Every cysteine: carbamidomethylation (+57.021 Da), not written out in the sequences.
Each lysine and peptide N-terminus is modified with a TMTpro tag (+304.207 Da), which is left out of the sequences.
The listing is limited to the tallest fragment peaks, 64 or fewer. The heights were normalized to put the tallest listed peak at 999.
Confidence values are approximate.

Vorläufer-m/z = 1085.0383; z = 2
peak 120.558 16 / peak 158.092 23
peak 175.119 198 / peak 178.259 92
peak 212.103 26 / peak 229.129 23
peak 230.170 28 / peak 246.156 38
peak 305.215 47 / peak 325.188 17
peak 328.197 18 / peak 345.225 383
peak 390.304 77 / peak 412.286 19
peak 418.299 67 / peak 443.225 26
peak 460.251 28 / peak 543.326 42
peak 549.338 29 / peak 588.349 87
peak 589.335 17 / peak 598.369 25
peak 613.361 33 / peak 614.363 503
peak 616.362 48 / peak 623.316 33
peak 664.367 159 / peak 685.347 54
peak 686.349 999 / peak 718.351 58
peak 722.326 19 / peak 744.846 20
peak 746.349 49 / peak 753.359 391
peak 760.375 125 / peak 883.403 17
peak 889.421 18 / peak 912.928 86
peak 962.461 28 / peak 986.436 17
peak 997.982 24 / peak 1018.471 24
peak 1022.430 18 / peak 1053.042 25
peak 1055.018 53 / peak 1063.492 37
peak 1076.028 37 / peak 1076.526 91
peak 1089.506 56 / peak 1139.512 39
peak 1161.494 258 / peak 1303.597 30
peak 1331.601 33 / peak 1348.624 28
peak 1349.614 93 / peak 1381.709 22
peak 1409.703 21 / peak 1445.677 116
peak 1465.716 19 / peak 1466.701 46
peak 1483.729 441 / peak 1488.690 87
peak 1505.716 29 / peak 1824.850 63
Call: IMDPNIVGNEHYDVAR with a sodium ion in place of a proton (+21.982 Da); the site is not settled
Conf.: strong, 90%
Protein's organism: Mus musculus; Observed mass: 2168.062 Da
What each peak is:
peak 120.558 16 <unknown> / peak 158.092 23 <y1-NH3>
peak 175.119 198 <y1> / peak 178.259 92 <unknown>
peak 212.103 26 <int. PN> / peak 229.129 23 <y2-NH3>
peak 230.170 28 <unknown> / peak 246.156 38 <y2>
peak 305.215 47 <intact tag> / peak 325.188 17 <int. PNI>
peak 328.197 18 <y3-NH3> / peak 345.225 383 <y3>
peak 390.304 77 <a1> / peak 412.286 19 <unknown>
peak 418.299 67 <b1> / peak 443.225 26 <y4-NH3>
peak 460.251 28 <y4> / peak 543.326 42 <unknown>
peak 549.338 29 <b2> / peak 588.349 87 <unknown>
peak 589.335 17 <unknown> / peak 598.369 25 <unknown>
peak 613.361 33 <unknown> / peak 614.363 503 <unknown>
peak 616.362 48 <unknown> / peak 623.316 33 <y5>
peak 664.367 159 <unknown> / peak 685.347 54 <unknown>
peak 686.349 999 <b3> / peak 718.351 58 <unknown>
peak 722.326 19 <unknown> / peak 744.846 20 <unknown>
peak 746.349 49 <unknown> / peak 753.359 391 <unknown>
peak 760.375 125 <y6> / peak 883.403 17 <unknown>
peak 889.421 18 <y7> / peak 912.928 86 <b13++>
peak 962.461 28 <b14++> / peak 986.436 17 <y8-NH3>
peak 997.982 24 <b15++> / peak 1018.471 24 <unknown>
peak 1022.430 18 <unknown> / peak 1053.042 25 <unknown>
peak 1055.018 53 <unknown> / peak 1063.492 37 <unknown>
peak 1076.028 37 <precursor-H2O++> / peak 1076.526 91 <precursor-NH3++>
peak 1089.506 56 <unknown> / peak 1139.512 39 <unknown>
peak 1161.494 258 <unknown> / peak 1303.597 30 <unknown>
peak 1331.601 33 <unknown> / peak 1348.624 28 <unknown>
peak 1349.614 93 <unknown> / peak 1381.709 22 <a10>
peak 1409.703 21 <b10> / peak 1445.677 116 <unknown>
peak 1465.716 19 <y13-H2O> / peak 1466.701 46 <y13-NH3>
peak 1483.729 441 <y13> / peak 1488.690 87 <unknown>
peak 1505.716 29 <unknown> / peak 1824.850 63 <b13>

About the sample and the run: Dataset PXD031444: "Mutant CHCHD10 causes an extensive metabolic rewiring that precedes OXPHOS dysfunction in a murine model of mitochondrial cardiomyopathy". Material from Mus musculus was analysed. Recorded for this sample: material: heart. The protein sample was treated with trypsin for digestion. Instrument: Orbitrap Fusion Lumos (fragmentation by HCD).